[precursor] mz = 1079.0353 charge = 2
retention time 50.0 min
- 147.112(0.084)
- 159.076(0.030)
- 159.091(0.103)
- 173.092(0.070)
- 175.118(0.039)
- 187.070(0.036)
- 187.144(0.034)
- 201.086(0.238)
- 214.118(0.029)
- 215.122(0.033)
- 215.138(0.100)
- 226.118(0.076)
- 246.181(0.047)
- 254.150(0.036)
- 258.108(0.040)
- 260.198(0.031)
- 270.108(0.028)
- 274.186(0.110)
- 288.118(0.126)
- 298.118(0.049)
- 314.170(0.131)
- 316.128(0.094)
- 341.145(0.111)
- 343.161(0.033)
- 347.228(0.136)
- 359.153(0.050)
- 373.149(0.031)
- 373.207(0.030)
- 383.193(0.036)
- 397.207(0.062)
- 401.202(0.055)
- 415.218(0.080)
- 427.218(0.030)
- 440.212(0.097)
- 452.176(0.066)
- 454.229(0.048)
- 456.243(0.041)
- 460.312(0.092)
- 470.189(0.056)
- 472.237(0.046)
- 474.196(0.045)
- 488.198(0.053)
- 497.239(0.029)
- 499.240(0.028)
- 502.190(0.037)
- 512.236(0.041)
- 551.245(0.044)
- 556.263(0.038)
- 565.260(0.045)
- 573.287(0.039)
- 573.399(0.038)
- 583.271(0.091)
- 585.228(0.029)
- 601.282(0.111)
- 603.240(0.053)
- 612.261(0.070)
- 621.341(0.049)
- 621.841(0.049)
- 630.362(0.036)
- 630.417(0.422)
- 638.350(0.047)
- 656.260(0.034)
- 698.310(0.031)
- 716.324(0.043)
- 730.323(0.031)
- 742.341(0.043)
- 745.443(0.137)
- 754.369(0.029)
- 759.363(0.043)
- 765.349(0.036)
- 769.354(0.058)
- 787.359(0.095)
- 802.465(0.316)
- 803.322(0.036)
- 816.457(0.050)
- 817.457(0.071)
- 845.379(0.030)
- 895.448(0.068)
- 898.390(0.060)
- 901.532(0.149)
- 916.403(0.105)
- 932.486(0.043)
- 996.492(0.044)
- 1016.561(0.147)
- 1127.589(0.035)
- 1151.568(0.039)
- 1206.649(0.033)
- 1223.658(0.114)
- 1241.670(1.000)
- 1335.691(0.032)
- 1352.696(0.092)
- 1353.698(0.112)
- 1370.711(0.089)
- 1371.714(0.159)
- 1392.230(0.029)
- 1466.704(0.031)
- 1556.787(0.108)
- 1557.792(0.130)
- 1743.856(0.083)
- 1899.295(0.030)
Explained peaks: y1 +K 147.112 | y2 +V 246.181 | y3 +T 347.228 | y4 +L 460.312 | y5 +L 573.399 | y6 +G 630.417 | y7 +N(deam) 745.443 | y8 +G 802.465 | y9 +V 901.532 | y10 +D 1016.561 | y12 +PQ 1241.670 | y12 2+ 621.341 | y13 +E 1370.711 | y14 +W 1556.787 | b2 +AE 201.086 | b3 +L 314.170 | b4 +T 415.218 | b5 +G 472.237 | b6 +E 601.282 | b7 +W 787.359 | b8 +E 916.403 | y11-NH3 1127.589 | y12-H2O 1223.658 | y13-H2O 1352.696 | y13-NH3 1353.698 | b4-H2O 397.207 | b5-H2O 454.229 | b6-H2O 583.271 | b7-H2O 769.354 | b8-H2O 898.390 | a2 173.092 | a6 573.287 | a7 759.363 | TG internal 159.076 | GE internal 187.070 | LT-CO internal 187.144 | LT internal 215.138 | PQ internal 226.118 | TGE-H2O internal 270.108 | TGE internal 288.118 | EW-H2O internal 298.118 | EW internal 316.128 | PQD internal 341.145 | QDV internal 343.161 | GEW internal 373.149 | ELTG internal 401.202 | PQDV internal 440.212 | EPQD internal 470.189 | TGEW internal 474.196 | GEWE internal 502.190 | PQDVGN(deam) internal 612.261 | imm. W 159.091 | y12 2+ 13C 621.841 | y14 13C 1557.792
Proposed peptide: AELTGEWEPQDVGN(deam)GLLTVK
Est. probability: 99%
Other possibilities: none in contention
Modified residues: deamidation on N14
Monoisotopic mass: 2156.0637 Da
Precursor error: -3.6 ppm
Observed mass: 2156.056 Da

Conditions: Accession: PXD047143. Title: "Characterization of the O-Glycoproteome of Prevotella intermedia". organism=Prevotella intermedia ATCC 25611 = DSM 20706. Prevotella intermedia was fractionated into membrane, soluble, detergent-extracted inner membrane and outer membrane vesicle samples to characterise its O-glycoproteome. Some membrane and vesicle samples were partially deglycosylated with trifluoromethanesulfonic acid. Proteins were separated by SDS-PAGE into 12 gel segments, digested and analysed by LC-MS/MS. Sample conditions: strain: ATCC 25611. Protein digestion was performed with trypsin. Instrument = Orbitrap Fusion Lumos.